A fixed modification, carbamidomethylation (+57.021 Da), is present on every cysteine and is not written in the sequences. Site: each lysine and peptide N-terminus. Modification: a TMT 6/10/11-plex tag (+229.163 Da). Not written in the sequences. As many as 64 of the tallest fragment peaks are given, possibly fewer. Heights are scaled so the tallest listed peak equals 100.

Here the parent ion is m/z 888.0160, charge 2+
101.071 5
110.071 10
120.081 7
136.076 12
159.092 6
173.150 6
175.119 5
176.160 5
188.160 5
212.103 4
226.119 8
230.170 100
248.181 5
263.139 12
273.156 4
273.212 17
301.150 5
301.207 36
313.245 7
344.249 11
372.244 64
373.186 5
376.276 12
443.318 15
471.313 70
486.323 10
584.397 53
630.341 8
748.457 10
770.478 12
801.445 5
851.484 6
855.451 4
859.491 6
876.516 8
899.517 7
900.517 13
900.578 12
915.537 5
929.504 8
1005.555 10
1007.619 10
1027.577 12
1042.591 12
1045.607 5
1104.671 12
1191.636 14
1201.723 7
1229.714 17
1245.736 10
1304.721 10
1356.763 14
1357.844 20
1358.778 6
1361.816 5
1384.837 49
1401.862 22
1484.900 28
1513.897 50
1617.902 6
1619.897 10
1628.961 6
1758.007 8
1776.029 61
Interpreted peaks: 263.139 -> y2 +PF, 748.457 -> y4 +KQ, 876.516 -> y5 +Q, 1005.555 -> y6 +E, 1191.636 -> y7 +W, 1304.721 -> y8 +L, 301.207 -> b1 +A, 372.244 -> b2 +A, 471.313 -> b3 +V, 584.397 -> b4 +L, 770.478 -> b5 +W, 899.517 -> b6 +E, 1027.577 -> b7 +Q, 1384.837 -> b8 +K, 373.186 -> y3-H2O, 859.491 -> y5-NH3, 273.212 -> a1, 344.249 -> a2, 443.318 -> a3, 226.119 -> int(QP), 486.323 -> int(QK), 801.445 -> int(WEQK), 101.071 -> immonium Q, 120.081 -> immonium F, 159.092 -> immonium W, 230.170 -> whole tag
Suggested sequence: AAVLWEQKQPF (prob. 99%)
Share of listed intensity explained: 56% | Backbone bonds with an ion: 9 of 10 | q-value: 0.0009 | Source protein: All-trans-retinol dehydrogenase [NAD(+)] ADH7 (ADH7, P40394) | Organism: Homo sapiens | Measured neutral mass: 1774.017 Da | Specificity: one end was not made by the enzyme

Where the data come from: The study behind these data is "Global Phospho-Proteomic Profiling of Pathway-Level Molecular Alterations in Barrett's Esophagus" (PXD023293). The sample derives from Homo sapiens. The sample: material: esophageal biopsy; multiplexed: Barrett's esophagus, paired adjacent normal and non-Barrett's control biopsies. Protease used: trypsin. Mass spectrometer used: Q Exactive HF-X. Processing: isotope clusters collapsed and converted to charge 1; other peaks left as measured.